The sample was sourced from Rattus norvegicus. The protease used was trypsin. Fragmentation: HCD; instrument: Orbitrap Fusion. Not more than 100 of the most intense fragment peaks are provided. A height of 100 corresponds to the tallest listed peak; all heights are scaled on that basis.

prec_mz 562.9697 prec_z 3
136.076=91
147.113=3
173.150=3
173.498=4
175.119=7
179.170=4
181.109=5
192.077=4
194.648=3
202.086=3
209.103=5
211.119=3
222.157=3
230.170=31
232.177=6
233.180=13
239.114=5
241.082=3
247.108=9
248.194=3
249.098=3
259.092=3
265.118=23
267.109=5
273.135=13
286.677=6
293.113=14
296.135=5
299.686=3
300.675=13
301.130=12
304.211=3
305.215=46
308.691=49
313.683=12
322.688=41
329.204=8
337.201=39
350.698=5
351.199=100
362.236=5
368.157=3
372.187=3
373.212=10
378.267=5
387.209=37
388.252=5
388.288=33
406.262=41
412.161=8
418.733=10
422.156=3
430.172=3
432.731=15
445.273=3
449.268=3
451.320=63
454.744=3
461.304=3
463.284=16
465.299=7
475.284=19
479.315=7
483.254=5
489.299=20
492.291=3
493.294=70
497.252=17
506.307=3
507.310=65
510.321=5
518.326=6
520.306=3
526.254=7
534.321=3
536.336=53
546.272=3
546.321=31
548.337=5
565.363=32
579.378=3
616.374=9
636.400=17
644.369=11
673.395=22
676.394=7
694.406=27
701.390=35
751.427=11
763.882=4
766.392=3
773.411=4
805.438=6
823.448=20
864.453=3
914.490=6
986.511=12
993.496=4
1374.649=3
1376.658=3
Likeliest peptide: (tmtpro)-TSAHYEENK(tmtpro), almost certain
PTMs: a TMTpro tag on the N-terminus and a TMTpro tag on K9; Calculated monoisotopic mass: 1685.8870 Da; Matched intensity: 57%; Backbone bonds with an ion: 7 of 8
Identified fragments: 136.076 (imm. Y) | 181.109 (internal-AH-CO) | 209.103 (internal-AH) | 241.082 (internal-EE-H2O) | 259.092 (internal-EE) | 265.118 (internal-YE-CO) | 273.135 (internal-HY-CO) | 293.113 (internal-YE) | 296.135 (internal-SAH) | 301.130 (internal-HY) | 305.215 (cleaved tag) | 351.199 (b4++) | 378.267 (a1+) | 406.262 (b1+) | 412.161 (internal-HYE-H2O) | 422.156 (internal-YEE) | 430.172 (internal-HYE) | 432.731 (b5++) | 451.320 (y1+) | 465.299 (a2+) | 475.284 (b2-H2O+) | 493.294 (b2+) | 497.252 (b6++) | 536.336 (a3+) | 546.321 (b3-H2O+) | 548.337 (y2-NH3+) | 565.363 (y2+) | 673.395 (a4+) | 676.394 (y3-H2O+) | 694.406 (y3+) | 701.390 (b4+) | 805.438 (y4-H2O+) | 823.448 (y4+) | 864.453 (b5+) | 986.511 (y5+) | 993.496 (b6+)